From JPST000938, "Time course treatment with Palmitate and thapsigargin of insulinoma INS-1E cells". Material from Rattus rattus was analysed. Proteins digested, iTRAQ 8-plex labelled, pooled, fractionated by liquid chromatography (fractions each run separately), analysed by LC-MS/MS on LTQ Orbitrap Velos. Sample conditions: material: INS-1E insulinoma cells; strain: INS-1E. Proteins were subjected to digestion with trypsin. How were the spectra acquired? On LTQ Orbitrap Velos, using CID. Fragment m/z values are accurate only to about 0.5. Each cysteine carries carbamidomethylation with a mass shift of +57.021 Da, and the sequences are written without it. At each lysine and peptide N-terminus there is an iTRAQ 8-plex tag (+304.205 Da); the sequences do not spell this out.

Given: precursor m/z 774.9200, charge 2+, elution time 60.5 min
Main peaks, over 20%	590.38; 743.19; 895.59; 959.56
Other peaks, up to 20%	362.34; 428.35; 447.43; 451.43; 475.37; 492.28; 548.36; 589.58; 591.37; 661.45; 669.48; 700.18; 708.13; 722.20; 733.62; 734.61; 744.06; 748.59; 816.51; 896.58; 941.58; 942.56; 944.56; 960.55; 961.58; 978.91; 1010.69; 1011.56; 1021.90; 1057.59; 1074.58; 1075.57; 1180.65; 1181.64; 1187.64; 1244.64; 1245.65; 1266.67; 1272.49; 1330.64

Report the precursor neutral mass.
1547.825 Da [(m/z − 1.00728) × 2].

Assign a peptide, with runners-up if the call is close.
GLDPEQLGM(ox)LR
Match confidence: secure

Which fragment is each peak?
362.34	b(1)
447.43	a(2)
475.37	b(2)
492.28	y(4)
590.38	b(3)
591.37	b(3) M+1
669.48	b(4)-H2O
733.62	y(6)
734.61	y(6) M+1
816.51	b(5)
944.56	b(6)
959.56	y(8)
960.55	y(8) M+1
1074.58	y(9)
1075.57	y(9) M+1
1244.64	b(9)-NH3
1245.65	b(9)-NH3 M+1

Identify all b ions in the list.
b1, b2, b3, b5 and b6.